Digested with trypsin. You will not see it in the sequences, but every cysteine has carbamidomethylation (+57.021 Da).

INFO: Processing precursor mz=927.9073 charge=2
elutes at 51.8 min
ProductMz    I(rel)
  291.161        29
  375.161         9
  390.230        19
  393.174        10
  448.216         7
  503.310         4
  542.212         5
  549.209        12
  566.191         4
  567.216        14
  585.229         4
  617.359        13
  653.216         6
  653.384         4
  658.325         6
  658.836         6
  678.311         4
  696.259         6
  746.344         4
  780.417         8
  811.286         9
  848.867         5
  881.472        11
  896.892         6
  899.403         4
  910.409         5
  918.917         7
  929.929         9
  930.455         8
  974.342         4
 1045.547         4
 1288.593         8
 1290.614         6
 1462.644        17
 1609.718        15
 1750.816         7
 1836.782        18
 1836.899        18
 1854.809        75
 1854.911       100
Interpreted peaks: -
ID: no confident match
Neutral mass: 1853.800 Da